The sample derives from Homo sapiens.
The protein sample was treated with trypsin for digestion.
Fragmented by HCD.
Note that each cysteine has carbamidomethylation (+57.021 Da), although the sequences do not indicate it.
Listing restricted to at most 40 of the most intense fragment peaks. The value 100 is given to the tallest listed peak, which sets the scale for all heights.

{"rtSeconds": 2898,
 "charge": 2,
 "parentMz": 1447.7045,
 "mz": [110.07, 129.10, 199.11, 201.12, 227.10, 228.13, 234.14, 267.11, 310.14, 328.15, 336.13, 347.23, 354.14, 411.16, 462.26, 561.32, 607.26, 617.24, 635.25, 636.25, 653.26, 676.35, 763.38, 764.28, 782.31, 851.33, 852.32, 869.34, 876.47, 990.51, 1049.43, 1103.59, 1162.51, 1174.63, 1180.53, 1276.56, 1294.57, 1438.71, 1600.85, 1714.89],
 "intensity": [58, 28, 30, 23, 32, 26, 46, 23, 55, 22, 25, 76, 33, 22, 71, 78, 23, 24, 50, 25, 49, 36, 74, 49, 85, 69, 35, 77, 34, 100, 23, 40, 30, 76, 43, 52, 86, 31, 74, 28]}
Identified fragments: immonium H at 110.07, y1-H2O at 129.10, internal PT at 199.11, internal TV at 201.12, internal PE at 227.10, internal LN at 228.13, y2 at 234.14, internal HE at 267.11, internal PET-H2O at 310.14, internal PET at 328.15, y3 at 347.23, b3-H2O at 354.14, b4-H2O at 411.16, y4 at 462.26, y5 at 561.32, b6-H2O at 635.25, b6 at 653.26, y6 at 676.35, y7 at 763.38, b7 at 782.31, b8-H2O at 851.33, b8-NH3 at 852.32, b8 at 869.34, y8 at 876.47, y9 at 990.51, b10-H2O at 1049.43, y10 at 1103.59, b11-H2O at 1162.51, y11 at 1174.63, b11 at 1180.53, b12-H2O at 1276.56, b12 at 1294.57, precursor-H2O++ at 1438.71, y15 at 1600.85, y16 at 1714.89
ID: ENQGSHESPTLNPETVAINLSDVDLSK
Probability correct: 0.99
Lower-ranked matches: n/a
Mods: none | Formula: C121H196N34O48 | Explained intensity: 92% | Backbone bonds with an ion: 15 of 26 | Source protein: Tumor necrosis factor receptor superfamily member 6 (FAS, P25445) | Protein positions: 205-231